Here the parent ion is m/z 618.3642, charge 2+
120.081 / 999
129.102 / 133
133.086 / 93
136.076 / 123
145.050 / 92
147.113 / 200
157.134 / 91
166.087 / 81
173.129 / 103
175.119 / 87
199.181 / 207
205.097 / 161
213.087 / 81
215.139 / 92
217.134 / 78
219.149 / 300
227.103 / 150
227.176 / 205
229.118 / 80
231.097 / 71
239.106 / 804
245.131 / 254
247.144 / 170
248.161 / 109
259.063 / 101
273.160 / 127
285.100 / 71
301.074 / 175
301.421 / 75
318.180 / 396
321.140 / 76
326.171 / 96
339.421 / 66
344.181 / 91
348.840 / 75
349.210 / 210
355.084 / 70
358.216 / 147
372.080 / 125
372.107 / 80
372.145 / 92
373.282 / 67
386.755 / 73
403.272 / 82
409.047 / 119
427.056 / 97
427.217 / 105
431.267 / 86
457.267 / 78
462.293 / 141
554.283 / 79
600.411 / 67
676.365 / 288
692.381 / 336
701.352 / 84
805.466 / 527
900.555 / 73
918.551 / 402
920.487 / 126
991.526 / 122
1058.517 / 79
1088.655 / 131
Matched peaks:
Imm-F: 120.081
y1-H2O: 129.102
y1: 147.113
b2: 205.097
y2: 248.161
b3: 318.180
int. LTE-H2O: 326.171
int. LTE: 344.181
y3: 349.210
a4: 403.272
b4: 431.267
int. LLTE: 457.267
y4: 462.293
y6: 692.381
y7: 805.466
y8: 918.551
y10: 1088.655
ID: FGILLTELTTK [0.99]
Modifications: none | Calculated monoisotopic mass: 1234.7173 Da | Precursor error: -2.8 ppm | Backbone bonds with an ion: 9 of 10 | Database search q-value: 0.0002 | Organism: Homo sapiens | Neutral mass: 1234.714 Da | Specificity: one end was not made by the enzyme | Order not shown by the fragments: T6-E7

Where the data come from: This sample is of Homo sapiens origin. Sample details: strain: SMS-CTR; material: rhabdomyosarcoma cell line; genotype: HRAS Q61K mutant; extract: multiplexed kinase inhibitor bead enrichment. Proteolysis was carried out with trypsin. Tandem mass spectra were obtained on Q Exactive HF by means of HCD fragmentation.